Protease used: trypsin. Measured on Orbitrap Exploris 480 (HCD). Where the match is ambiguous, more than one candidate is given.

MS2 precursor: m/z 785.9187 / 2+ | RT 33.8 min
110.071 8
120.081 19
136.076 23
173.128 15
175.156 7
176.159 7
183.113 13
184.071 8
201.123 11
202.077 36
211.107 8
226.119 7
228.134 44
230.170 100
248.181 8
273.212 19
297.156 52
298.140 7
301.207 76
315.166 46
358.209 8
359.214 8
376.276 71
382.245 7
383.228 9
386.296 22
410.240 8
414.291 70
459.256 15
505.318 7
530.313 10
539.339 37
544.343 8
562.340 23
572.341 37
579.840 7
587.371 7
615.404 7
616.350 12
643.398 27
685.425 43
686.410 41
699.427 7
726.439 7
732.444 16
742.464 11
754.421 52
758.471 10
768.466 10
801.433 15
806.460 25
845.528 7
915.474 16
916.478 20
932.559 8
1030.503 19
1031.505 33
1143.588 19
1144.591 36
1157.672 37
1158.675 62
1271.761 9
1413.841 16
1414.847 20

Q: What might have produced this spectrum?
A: {"LNSILDNDFYK(+229.16)": "99%"}

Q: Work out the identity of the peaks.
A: 120.081 [imm(F)], 136.076 [imm(Y)], 211.107 [b2-NH3], 228.134 [b2], 230.170 [intact tag], 297.156 [b3-H2O], 298.140 [b3-NH3], 315.166 [b3], 376.276 [y1], 410.240 [b4-H2O], 539.339 [y2], 686.410 [y3], 801.433 [y4], 915.474 [y5], 1030.503 [y6], 1143.588 [y7]